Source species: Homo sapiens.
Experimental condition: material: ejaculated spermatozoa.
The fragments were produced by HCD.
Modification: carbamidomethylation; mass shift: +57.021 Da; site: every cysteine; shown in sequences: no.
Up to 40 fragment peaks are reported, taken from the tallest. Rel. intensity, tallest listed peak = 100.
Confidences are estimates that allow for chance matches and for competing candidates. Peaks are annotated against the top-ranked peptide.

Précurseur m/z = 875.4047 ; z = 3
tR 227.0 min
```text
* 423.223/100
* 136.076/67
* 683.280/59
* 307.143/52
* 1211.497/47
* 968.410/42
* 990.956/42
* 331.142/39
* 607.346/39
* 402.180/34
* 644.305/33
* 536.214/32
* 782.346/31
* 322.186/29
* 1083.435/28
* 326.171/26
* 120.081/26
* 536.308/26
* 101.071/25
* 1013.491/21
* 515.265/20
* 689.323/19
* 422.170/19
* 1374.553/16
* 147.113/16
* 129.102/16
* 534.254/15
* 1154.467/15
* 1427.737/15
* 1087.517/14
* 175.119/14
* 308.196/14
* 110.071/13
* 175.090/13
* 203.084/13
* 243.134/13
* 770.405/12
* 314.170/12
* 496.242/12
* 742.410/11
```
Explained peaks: 147.113: y1 +K; 307.143: y2 +C; 422.170: y3 +D; 536.214: y4 +N; 683.280: y5 +F; 782.346: y6 +V; 968.410: y8 +GE; 1083.435: y9 +D; 1154.467: y10 +A; 1211.497: y11 +G; 1374.553: y12 +Y; 990.956: y18++; 203.084: b2 +AM; 331.142: b3 +Q; 402.180: b4 +A; 515.265: b5 +L; 644.305: b6 +E; 129.102: y1-H2O; 175.090: a2; 243.134: LE internal; 308.196: PPL internal; 314.170: ALE internal; 326.171: PLD internal; 423.223: PPLD internal; 536.308: PPLDI internal; 607.346: PPLDIA internal; 101.071: imm Q; 120.081: imm F; 136.076: imm Y
Suggested sequence: AMQALEPPLDIAYGADGEVFNDCK
Reliability: firm, 99%
Competing matches: none found
Formula: C114H174N28O39S2
Calculated monoisotopic mass: 2623.1934 Da
Precursor error: -0.4 ppm
Matched intensity: 84%
Bonds covered: 16 of 23
Order taken from the database: A1-M2, P7-A12, G17-E18